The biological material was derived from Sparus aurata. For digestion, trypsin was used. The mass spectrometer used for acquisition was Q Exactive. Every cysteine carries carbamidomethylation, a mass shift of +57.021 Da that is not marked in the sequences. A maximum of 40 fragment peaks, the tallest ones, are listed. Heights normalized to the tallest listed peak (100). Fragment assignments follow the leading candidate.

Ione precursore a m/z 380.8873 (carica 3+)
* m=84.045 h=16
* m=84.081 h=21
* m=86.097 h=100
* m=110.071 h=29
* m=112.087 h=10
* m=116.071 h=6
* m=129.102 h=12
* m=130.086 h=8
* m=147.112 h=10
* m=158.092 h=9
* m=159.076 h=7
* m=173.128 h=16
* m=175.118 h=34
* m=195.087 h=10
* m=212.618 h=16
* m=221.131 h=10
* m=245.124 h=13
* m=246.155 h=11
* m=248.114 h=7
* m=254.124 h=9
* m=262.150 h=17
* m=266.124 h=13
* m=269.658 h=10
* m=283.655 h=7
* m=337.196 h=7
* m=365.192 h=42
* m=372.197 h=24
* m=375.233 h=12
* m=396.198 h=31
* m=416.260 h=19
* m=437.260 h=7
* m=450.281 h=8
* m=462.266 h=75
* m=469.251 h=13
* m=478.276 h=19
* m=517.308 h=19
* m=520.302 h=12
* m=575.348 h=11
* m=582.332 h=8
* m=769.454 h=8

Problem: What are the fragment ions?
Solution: 86.097 [imm L/I] | 462.266 [y4+] | 175.118 [y1+] | 372.197 [b3+] | 262.150 [y2+] | 245.124 [y2-NH3+] | 469.251 [b4+] | 520.302 [y9++] | 375.233 [y3+] | 575.348 [y5+] | 112.087 [imm R-NH3] | 158.092 [y1-NH3+] | 769.454 [y7+] | 283.655 [b5++]

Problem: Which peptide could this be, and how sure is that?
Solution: TNRPPISISR
Confidence: 99%
Lower-ranked matches: none close
Likely also present: HGAVIM[Oxidation]TGIAR/3 at m/z 381.21, with 195.087 [b2+] | 246.155 [y2+] | 266.124 [b3+] | 365.192 [b4+] | 416.260 [y4+] | 478.276 [b5+] | 517.308 [y5+]